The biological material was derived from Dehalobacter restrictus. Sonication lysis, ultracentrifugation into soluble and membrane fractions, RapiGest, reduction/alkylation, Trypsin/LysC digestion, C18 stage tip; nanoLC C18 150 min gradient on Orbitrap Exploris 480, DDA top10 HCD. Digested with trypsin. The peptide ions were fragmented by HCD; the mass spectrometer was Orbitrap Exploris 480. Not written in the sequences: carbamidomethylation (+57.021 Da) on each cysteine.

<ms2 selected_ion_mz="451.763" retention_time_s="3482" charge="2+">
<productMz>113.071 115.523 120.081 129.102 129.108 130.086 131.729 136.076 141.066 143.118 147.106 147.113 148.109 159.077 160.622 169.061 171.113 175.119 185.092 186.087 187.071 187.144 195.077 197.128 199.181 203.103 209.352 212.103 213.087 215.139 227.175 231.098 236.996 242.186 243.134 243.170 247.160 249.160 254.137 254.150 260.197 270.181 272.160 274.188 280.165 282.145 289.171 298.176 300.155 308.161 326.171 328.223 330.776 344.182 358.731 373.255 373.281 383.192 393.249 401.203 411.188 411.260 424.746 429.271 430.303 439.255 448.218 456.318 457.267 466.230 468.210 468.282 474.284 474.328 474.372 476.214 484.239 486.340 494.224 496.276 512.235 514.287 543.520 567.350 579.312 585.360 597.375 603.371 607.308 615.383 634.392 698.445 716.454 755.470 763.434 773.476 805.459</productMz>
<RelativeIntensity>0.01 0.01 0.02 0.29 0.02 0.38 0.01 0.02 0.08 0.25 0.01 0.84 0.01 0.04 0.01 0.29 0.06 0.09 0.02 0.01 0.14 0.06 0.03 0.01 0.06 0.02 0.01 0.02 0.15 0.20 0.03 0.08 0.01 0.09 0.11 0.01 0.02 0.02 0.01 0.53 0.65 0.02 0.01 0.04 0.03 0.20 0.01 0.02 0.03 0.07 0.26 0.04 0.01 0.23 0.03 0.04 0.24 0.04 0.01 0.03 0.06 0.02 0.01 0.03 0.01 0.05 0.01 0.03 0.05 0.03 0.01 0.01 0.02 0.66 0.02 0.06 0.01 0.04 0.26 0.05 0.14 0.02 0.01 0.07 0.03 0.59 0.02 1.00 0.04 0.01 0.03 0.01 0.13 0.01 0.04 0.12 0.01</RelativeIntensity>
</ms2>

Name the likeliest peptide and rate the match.
EGIETLLK, probability 99%

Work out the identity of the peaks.
y1-H2O = 129.102 | y1-NH3 = 130.086 | int. GI-CO = 143.118 | y1 = 147.113 | a2 = 159.077 | b2-H2O = 169.061 | int. GI = 171.113 | b2 = 187.071 | int. TL-CO = 187.144 | int. TL-H2O = 197.128 | int. LL-CO = 199.181 | int. ET-CO = 203.103 | int. ET-H2O = 213.087 | int. TL = 215.139 | int. LL = 227.175 | int. ET = 231.098 | y2-H2O = 242.186 | int. IE = 243.134 | y2-NH3 = 243.170 | y2 = 260.197 | a3 = 272.160 | b3-H2O = 282.145 | b3 = 300.155 | int. IET-H2O = 326.171 | int. TLL = 328.223 | int. IET = 344.182 | y6(2+) = 358.731 | y3 = 373.281 | int. GIET = 401.203 | b4-H2O = 411.188 | y4-H2O = 456.318 | int. IETL = 457.267 | y4 = 474.328 | b5-H2O = 512.235 | y5-H2O = 585.360 | y5 = 603.371 | y6-H2O = 698.445 | y6 = 716.454 | y7-H2O = 755.470 | y7 = 773.476

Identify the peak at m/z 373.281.
Ion: y3. m/z: 373.281. Corresponds to the last 3 residues (LLK), charge 1+.